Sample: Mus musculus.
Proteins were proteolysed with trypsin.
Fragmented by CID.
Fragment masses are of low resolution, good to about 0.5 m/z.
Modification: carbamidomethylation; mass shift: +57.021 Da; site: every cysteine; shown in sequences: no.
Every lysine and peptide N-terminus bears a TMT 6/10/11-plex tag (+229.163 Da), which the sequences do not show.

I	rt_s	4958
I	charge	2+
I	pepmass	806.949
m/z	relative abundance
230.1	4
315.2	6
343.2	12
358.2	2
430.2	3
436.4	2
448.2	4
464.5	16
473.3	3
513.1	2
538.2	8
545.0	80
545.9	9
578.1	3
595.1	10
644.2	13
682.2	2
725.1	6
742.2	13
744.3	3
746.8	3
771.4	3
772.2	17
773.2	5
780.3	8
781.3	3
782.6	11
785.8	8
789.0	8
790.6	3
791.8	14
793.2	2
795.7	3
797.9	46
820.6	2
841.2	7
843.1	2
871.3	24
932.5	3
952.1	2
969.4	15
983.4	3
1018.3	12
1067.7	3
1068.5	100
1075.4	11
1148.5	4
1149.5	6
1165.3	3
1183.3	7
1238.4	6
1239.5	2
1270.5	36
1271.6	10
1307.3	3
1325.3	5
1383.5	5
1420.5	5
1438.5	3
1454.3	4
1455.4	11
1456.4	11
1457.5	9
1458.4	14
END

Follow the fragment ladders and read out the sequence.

The precursor, m/z 806.949 with charge state 2+, has neutral mass 1611.883 Da.

From a start of water plus a proton (19.018), the y ions read from the C-terminal end:
y ion 538.2: +519.2 = an unresolved gap
y ion 595.1: +56.9 = G
y ion 742.2: +147.1 = F
y ion 841.2: +99.0 = V
y ion 969.4: +128.2 = Q
y ion 1068.5: +99.1 = V
y ion 1183.3: +114.8 = D
y ion 1270.5: +87.2 = S
Delta mass, final y ion to intact peptide (MH+): 342.4 = L/I with the terminal +229.16

The b ladder begins at 1.007 (a proton) and is read from the N-terminus:
b1 343.2: +342.2 = L/I with the terminal +229.16
b2 430.2: +87.0 = S
b3 545.0: +114.8 = D
b4 644.2: +99.2 = V
b5 772.2: +128.0 = Q
b6 871.3: +99.1 = V
b7 1018.3: +147.0 = F
b8 1075.4: +57.1 = G
b9 1238.4: +163.0 = Y
b11 1438.5: +200.1 = perhaps A + E, or L/I + S, or T + V (order unknown)
Taking water and the last b ion from MH+ leaves 156.4 = R

What the steps support is LSDVQVFGY<200.1>R; they leave the rest open. L = Leu or Ile.

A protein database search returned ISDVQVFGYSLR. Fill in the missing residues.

200.1 = SL (calculated 200.116)
Calculated mass 1611.882 Da; observed 1611.883 Da.

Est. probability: 0.99
Assignments:
* 315.2 = a1
* 343.2 = b1
* 430.2 = b2
* 538.2 = y4
* 545.0 = b3
* 545.9 = b3 isotope
* 578.1 = y5-NH3
* 595.1 = y5
* 644.2 = b4
* 725.1 = y6-NH3
* 742.2 = y6
* 744.3 = a5
* 772.2 = b5
* 773.2 = b5 isotope
* 797.9 = prec-H2O++
* 841.2 = y7
* 871.3 = b6
* 969.4 = y8
* 1018.3 = b7
* 1068.5 = y9
* 1075.4 = b8
* 1183.3 = y10
* 1238.4 = b9
* 1239.5 = b9 isotope
* 1270.5 = y11
* 1271.6 = y11 isotope
* 1438.5 = b11